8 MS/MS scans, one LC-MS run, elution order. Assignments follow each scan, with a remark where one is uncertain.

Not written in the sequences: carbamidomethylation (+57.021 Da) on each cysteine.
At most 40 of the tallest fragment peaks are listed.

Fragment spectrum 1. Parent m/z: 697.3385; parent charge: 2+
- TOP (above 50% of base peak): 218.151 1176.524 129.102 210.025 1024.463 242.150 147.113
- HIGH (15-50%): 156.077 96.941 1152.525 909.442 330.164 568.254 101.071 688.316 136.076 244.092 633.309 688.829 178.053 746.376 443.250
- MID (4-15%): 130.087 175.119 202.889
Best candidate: GALQDYQERN(deam)AK 0.99
Annotated peaks: {"y2": 218.151, "b10": 1176.524, "y1-18": 129.102, "y8": 1024.463, "b3": 242.150, "y1": 147.113, "y9": 1152.525, "y7": 909.442, "y9-17^2": 568.254, "a2": 101.071, "Imm-Y": 136.076, "internal QD": 244.092, "y10^2": 633.309, "p-17^2": 688.829, "y6": 746.376, "y1-17": 130.087}

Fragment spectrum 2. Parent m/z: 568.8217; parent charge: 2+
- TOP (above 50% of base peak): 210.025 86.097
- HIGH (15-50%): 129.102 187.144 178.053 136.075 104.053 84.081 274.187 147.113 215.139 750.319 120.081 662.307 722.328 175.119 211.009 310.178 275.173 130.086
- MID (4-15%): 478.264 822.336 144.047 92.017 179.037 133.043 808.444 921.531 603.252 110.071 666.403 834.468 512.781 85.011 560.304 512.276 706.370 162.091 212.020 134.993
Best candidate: (+26)-LYKEVPAYK 0.65
Annotated peaks: {"Imm-L/I": 86.097, "y1-18": 129.102, "Imm-Y": 136.075, "Imm-K-17": 84.081, "y1": 147.113, "y2": 310.178, "a2": 275.173, "y1-17": 130.086, "y4": 478.264, "y7": 834.468, "b4": 560.304, "y6": 706.370}

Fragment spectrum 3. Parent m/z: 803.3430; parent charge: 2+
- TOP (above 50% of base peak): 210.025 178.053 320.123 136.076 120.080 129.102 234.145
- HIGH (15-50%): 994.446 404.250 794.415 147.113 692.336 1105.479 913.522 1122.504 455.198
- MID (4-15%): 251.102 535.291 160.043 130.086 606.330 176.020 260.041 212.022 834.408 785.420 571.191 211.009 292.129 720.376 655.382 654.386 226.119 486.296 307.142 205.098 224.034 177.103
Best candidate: FGDYQCNNAMGLSK with an M+1 precursor 0.99
Annotated peaks: {"b3": 320.123, "Imm-Y": 136.076, "Imm-F": 120.080, "y1-18": 129.102, "y2": 234.145, "y9": 994.446, "y4": 404.250, "y1": 147.113, "y10-17": 1105.479, "y10": 1122.504, "y5": 535.291, "y1-17": 130.086, "y6": 606.330, "y8": 834.408, "a3": 292.129, "y7": 720.376, "b2": 205.098, "a2": 177.103}

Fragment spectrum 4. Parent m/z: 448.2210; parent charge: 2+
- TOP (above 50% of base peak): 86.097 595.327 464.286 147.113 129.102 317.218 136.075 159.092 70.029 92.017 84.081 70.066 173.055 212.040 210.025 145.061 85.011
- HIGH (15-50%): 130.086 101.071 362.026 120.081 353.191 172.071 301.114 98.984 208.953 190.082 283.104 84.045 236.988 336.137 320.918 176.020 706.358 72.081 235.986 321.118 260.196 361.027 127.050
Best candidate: N(deam)GQMFGLK 0.98
Annotated peaks: {"Imm-L/I": 86.097, "y5": 595.327, "y4": 464.286, "y1": 147.113, "y1-18": 129.102, "y3": 317.218, "Imm-K-17": 84.081, "b2": 173.055, "a2": 145.061, "y1-17": 130.086, "Imm-Q": 101.071, "Imm-F": 120.081, "b3": 301.114, "b3-18": 283.104, "Imm-Q-17": 84.045, "internal MFG": 336.137, "y6-17": 706.358, "y2": 260.196}

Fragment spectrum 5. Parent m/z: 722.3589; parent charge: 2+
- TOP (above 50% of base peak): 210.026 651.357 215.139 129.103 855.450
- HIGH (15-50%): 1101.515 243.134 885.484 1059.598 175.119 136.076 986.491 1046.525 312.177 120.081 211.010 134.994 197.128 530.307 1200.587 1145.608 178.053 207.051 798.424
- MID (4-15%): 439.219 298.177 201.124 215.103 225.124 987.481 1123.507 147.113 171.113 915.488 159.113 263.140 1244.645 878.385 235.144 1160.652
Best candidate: ELVDMGFPIEHR with an M+1 precursor 0.99
Annotated peaks: {"y5": 651.357, "a2": 215.139, "y7": 855.450, "y9": 1101.515, "b2": 243.134, "y1": 175.119, "y8": 986.491, "y2": 312.177, "Imm-F": 120.081, "y10": 1200.587, "y6": 798.424, "b4-18": 439.219, "internal VD": 215.103, "b2-18": 225.124}

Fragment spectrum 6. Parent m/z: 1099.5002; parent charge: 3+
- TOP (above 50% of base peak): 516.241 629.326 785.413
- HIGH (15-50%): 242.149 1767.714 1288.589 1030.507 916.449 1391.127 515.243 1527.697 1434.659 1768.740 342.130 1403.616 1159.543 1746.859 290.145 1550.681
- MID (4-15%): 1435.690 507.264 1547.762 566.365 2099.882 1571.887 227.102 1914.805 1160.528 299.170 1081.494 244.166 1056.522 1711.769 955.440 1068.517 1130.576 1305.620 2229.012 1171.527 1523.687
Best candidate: LQGTDPEDVIKNAFGCFDEENMGVLPEDR with an M+1 precursor 0.98
Annotated peaks: {"y4": 516.241, "y5": 629.326, "y7": 785.413, "b2": 242.149, "y15": 1767.714, "y11": 1288.589, "y9": 1030.507, "y8": 916.449, "y24^2": 1391.127, "b5": 515.243, "y27^2": 1527.697, "internal DPE": 342.130, "y12": 1403.616, "y10": 1159.543, "y2": 290.145, "y13": 1550.681, "y18": 2099.882, "internal PE": 227.102, "y16": 1914.805, "b3": 299.170, "b9": 955.440, "b10": 1068.517}

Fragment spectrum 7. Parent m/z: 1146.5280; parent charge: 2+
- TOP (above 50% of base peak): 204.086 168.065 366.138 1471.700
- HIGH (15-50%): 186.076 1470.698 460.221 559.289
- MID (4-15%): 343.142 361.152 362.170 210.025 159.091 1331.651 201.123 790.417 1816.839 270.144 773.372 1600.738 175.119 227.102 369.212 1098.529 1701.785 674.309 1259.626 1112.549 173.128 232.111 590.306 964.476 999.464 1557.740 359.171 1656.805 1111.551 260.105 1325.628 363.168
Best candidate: VFDLDTEPDFFSSPFGGIGSR with an M+2 precursor 0.85
Annotated peaks: {"y14 M+1": 1471.700, "y14": 1470.698, "b3": 362.170, "y8": 790.417, "y1": 175.119, "y11 M+1": 1112.549, "y10": 964.476, "y11": 1111.551}

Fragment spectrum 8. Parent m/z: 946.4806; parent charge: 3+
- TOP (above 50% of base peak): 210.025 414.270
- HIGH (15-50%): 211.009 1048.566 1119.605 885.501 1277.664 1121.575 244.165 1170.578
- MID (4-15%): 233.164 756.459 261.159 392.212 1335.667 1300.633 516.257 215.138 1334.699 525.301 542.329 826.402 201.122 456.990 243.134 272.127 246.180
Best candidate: LFSWYFETAEATISAAYETIQPAVK with an M+1 precursor 0.90
Annotated peaks: {"y4": 414.270, "y9": 1048.566, "y10": 1119.605, "y8": 885.501, "y12": 1277.664, "a2": 233.164, "y7": 756.459, "b2": 261.159, "b4-18": 516.257, "internal TI": 215.138, "y5-17": 525.301, "y5": 542.329, "internal IS": 201.122, "y2": 246.180}

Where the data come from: The sample was sourced from Drosophila melanogaster. Sample details: material: whole larvae lysate; extract: anti-Myc immunoprecipitation. Digested with trypsin. The mass spectrometer was Q Exactive.